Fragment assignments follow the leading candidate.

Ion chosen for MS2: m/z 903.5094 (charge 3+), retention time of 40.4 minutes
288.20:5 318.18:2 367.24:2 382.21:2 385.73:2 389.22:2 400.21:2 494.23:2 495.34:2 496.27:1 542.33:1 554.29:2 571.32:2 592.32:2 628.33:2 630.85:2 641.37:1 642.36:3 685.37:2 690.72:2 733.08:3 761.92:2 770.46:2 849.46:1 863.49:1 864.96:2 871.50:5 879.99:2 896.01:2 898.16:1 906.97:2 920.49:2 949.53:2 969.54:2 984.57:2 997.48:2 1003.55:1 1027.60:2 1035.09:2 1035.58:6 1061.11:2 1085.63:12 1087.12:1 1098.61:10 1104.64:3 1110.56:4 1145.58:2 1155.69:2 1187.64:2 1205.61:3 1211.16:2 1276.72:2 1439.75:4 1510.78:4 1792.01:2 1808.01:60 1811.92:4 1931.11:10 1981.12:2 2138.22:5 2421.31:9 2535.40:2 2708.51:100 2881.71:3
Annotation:
* 288.20 = y2 +LR
* 571.32 = y5 +PAD
* 642.36 = y6 +A
* 770.46 = y7 +K
* 385.73 = y7(2+)
* 871.50 = y8 +T
* 984.57 = y9 +L
* 1085.63 = y10 +T
* 1931.11 = y19
* 1098.61 = y22(2+) +GAH
* 641.37 = b8
* 849.46 = b10 +HA
* 920.49 = b11 +A
* 496.27 = b12(2+) +A
* 1276.72 = b15 +ITA
* 1439.75 = b16 +Y
* 1510.78 = b17 +A
* 2138.22 = b23
* 2421.31 = b26 +PAD
* 1211.16 = b26(2+)
* 554.29 = y5-NH3
* 382.21 = b5-H2O
* 1187.64 = b14-H2O
* 1061.11 = b23-NH3(2+)
* 2708.51 = precursor
Likeliest peptide: ASAGLLGAHAAAITAYALTLTKAPADLR (99%)
Formula: C121H202N34O36; Calculated mass: 2707.5021 Da; Precursor error: +1.6 ppm; Share of listed intensity explained: 57%; Observed mass: 2707.506 Da; Residues the ladder does not order: A1-L6, G7-A8, I13-A15, P24-D26, L27-R28

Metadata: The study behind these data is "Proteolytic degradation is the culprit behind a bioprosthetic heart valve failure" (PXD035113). Sample origin: Homo sapiens. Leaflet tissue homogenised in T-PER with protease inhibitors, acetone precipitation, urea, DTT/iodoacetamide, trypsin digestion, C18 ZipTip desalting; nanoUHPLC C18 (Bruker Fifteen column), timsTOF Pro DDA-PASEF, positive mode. The protease here was trypsin.